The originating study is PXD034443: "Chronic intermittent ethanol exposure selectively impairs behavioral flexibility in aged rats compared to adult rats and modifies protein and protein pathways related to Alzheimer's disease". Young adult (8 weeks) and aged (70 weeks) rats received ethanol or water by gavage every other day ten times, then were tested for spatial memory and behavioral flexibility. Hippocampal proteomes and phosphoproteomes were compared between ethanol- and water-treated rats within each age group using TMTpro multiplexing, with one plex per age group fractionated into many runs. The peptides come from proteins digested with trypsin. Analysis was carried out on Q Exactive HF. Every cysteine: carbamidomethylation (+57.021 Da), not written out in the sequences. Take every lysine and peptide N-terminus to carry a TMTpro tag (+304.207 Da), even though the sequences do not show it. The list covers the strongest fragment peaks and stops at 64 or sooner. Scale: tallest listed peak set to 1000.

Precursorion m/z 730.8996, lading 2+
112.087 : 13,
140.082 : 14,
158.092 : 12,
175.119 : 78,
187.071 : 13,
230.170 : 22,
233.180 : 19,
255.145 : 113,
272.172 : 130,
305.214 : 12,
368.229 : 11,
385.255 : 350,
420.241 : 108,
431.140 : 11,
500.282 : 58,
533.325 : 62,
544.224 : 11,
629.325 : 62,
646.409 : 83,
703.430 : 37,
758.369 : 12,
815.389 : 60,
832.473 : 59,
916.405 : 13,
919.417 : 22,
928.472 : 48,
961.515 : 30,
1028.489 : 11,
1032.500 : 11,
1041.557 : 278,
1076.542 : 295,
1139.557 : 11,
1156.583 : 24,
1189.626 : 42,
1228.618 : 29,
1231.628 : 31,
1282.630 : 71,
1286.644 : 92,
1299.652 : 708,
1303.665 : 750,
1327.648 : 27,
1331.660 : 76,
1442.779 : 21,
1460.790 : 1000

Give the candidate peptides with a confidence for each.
{"DLLGEEDIPR": 0.99}

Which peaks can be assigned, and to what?
p = 1460.790, y3 = 385.255, b7 = 1076.542, y9 = 1041.557, y2 = 272.172, y2-NH3 = 255.145, b1 = 420.241, b3 = 646.409, y1 = 175.119, b2 = 533.325, y5 = 629.325, y7 = 815.389, b5 = 832.473, y4 = 500.282, y8 = 928.472, b8 = 1189.626, b4 = 703.430, b6 = 961.515, imm R-NH3 = 112.087, intact tag = 305.214, y6 = 758.369, y1-NH3 = 158.092, int GEED = 431.140, y3-NH3 = 368.229

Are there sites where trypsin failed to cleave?
No, none.

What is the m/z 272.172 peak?
The annotation at m/z 272.172 is y2, which stands for the last 2 residues (PR), charge 1+.

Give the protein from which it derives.
Disks large homolog 4 (Dlg4, P31016), residues 300 to 309.

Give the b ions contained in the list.
b1, b2, b3, b4, b5, b6, b7 and b8.